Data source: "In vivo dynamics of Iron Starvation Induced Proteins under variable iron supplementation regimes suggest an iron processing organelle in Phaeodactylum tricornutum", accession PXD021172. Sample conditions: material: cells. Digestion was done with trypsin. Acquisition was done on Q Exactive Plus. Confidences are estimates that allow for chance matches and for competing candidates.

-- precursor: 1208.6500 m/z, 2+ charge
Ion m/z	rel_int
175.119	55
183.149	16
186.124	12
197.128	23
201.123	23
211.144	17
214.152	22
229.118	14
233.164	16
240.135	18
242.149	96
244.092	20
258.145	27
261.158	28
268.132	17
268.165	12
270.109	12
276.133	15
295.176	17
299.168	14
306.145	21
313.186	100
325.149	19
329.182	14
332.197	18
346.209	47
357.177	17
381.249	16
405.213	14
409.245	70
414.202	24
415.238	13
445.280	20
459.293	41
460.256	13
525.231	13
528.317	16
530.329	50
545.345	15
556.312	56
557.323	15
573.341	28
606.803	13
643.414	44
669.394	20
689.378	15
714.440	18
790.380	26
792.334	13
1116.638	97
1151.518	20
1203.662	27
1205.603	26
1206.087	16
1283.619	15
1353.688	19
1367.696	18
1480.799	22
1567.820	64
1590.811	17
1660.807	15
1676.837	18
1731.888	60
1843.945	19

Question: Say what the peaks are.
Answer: {"214.15": "a2", "233.16": "int. LF-CO", "242.15": "b2", "258.15": "y2-NH3", "261.16": "int. LF", "295.18": "b3-H2O", "306.15": "int. GTF", "313.19": "b3", "329.18": "y3-NH3", "332.20": "int. ALF", "346.21": "y3", "409.25": "b4-NH3", "445.28": "int. LALF", "459.29": "y4", "530.33": "y5", "545.35": "a5", "556.31": "b5-NH3", "573.34": "b5", "643.41": "y6", "669.39": "b6-NH3", "714.44": "y7", "1116.64": "y11", "1203.66": "y12", "1283.62": "b12-NH3", "1480.80": "y15", "1567.82": "y16", "1843.95": "y18"}

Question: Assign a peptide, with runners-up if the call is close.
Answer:
1) QLALFLYSGGYSPGTFALALAQK - 0.99

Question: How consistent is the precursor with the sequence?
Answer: Calc. m/z 1208.6492, error +0.7 ppm.

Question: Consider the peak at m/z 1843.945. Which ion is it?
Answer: The ion y18 accounts for m/z 1843.945: the last 18 residues (LYSGGYSPGTFALALAQK), charge 1+.